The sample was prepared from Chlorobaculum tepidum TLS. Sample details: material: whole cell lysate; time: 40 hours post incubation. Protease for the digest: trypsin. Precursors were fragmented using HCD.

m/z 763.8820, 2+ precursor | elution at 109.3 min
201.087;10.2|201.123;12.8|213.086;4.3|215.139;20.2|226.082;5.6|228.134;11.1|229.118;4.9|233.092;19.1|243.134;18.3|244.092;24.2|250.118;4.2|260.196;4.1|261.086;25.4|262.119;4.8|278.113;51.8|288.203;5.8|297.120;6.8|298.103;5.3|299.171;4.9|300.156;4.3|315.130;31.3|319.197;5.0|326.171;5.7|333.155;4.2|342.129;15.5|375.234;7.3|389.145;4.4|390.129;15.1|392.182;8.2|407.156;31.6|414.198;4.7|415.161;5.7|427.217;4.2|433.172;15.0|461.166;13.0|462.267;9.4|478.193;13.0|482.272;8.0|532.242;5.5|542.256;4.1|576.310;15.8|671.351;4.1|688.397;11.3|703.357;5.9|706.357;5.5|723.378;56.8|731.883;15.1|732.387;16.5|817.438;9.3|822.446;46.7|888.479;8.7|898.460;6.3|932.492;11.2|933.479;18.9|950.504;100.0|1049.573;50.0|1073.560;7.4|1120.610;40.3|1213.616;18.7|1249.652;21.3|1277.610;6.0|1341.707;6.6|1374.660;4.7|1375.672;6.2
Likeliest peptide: YNEAVQVFNSSIR, confident, 99%
Modified residues: none; Formula: C67H103N19O22; Mass error: -2.0 ppm; Intensity explained: 70%; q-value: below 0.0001; From protein: LemA family protein (CT1790.1, Q4W537); Location: 149-161; Organism: Chlorobaculum tepidum
Identified fragments:
m/z 201.087: EA internal
m/z 201.123: SI internal
m/z 226.082: NE-H2O internal
m/z 228.134: VQ internal
m/z 244.092: NE internal
m/z 250.118: a2
m/z 261.086: b2-NH3
m/z 262.119: FN internal
m/z 278.113: b2
m/z 288.203: y2
m/z 297.120: NEA-H2O internal
m/z 299.171: AVQ internal
m/z 300.156: EAV internal
m/z 315.130: NEA internal
m/z 375.234: y3
m/z 389.145: b3-H2O
m/z 390.129: b3-NH3
m/z 407.156: b3
m/z 414.198: NEAV internal
m/z 461.166: b4-NH3
m/z 462.267: y4
m/z 478.193: b4
m/z 576.310: y5
m/z 706.357: y6-NH3
m/z 723.378: y6
m/z 822.446: y7
m/z 932.492: y8-H2O
m/z 933.479: y8-NH3
m/z 950.504: y8
m/z 1049.573: y9
m/z 1120.610: y10
m/z 1249.652: y11